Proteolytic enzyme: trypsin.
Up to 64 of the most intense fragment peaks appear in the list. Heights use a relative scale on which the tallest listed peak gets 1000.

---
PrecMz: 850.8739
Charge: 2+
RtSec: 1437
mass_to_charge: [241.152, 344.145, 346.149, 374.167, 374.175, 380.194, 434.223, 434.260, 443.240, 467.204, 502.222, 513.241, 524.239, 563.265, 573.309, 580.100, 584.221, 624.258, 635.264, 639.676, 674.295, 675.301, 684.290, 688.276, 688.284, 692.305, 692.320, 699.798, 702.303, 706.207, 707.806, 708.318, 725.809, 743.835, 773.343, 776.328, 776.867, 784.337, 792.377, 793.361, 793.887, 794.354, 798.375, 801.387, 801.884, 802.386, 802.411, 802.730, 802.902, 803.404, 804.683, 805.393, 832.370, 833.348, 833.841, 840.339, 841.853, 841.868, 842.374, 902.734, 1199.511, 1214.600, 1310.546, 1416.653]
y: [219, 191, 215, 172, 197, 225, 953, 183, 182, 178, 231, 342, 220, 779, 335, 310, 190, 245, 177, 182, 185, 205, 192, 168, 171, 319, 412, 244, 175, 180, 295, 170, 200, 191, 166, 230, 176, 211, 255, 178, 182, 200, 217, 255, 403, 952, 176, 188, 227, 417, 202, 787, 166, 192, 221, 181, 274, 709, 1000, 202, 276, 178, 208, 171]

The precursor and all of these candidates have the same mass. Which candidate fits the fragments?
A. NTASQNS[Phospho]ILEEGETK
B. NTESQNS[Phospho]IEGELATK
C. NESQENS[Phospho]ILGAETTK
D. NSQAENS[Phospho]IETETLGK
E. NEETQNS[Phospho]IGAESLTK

Result: A, NTASQNS[Phospho]ILEEGETK. How many b and y ions match? 8 for A, 0 for B, 0 for C, 0 for D and 0 for E.

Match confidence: 99%
Identified fragments: y4 at 434.223, y5 at 563.265, y6 at 692.305, y7 at 805.393, y10 at 1199.511, y12²⁺ at 707.806, b4 at 374.167, b5 at 502.222, y6-H2O at 674.295, y11-NH3 at 1310.546, b8-H3PO4 at 798.375, p-H3PO4²⁺ at 801.884, p-H2O²⁺ at 841.868, p-H2O²⁺+i at 842.374